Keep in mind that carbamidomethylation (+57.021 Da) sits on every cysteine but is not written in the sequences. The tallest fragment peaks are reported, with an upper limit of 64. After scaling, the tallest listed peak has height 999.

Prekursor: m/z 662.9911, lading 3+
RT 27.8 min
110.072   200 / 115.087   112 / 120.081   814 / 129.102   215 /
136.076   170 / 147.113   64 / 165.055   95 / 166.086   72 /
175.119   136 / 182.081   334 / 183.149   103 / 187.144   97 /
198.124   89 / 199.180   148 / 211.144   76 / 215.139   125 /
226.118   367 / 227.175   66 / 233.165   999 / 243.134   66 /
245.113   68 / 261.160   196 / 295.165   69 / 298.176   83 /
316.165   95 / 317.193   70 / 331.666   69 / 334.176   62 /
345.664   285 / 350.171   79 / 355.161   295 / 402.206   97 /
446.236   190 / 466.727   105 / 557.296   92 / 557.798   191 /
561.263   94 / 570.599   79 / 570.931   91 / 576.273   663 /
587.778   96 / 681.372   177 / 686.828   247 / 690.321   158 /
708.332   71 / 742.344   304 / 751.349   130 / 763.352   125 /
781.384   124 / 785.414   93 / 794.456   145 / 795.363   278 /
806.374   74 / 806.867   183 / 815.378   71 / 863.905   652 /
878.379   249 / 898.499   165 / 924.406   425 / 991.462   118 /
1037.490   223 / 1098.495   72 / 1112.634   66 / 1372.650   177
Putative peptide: FIPQEPTHIESFDEAAR, secure, 99%
Mods: none
Mass error: +1.6 ppm
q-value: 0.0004
Termini: one end was not made by the enzyme
Residues the ladder does not order: F1-I2, P6-T7
Labelled peaks:
H immonium	110.072
F immonium	120.081
y(1)	175.119
internal IP-CO	183.149
internal PQ-CO	198.124
internal IP	211.144
internal IE-CO	215.139
internal PQ	226.118
a(2)	233.165
internal IE	243.134
b(2)	261.160
y(3)	317.193
y(6)-H2O++	345.664
internal PQE	355.161
y(4)	446.236
y(5)	561.263
y(15)+++	576.273
y(10)++	587.778
y(12)++	686.828
y(6)-H2O	690.321
y(6)	708.332
y(13)-H2O++	742.344
y(13)++	751.349
y(7)	795.363
y(14)-H2O++	806.374
y(14)-NH3++	806.867
y(14)++	815.378
y(15)++	863.905
y(8)	924.406
y(9)	1037.490
y(12)	1372.650

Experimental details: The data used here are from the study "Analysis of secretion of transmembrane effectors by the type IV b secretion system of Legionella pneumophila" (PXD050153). Source organism: Legionella pneumophila. The study asks how transmembrane-domain effectors of Legionella pneumophila are secreted by the type IVb (Dot/Icm) secretion system. Bacterial crude membranes were separated on a sucrose density gradient into 12 fractions, and fractions were analysed by in-gel digestion and LC-MS/MS to profile effector localisation. Some inner membrane samples were urea-extracted before analysis. The enzyme used for digestion was trypsin. Fragmentation was carried out by HCD, with Q Exactive as the instrument.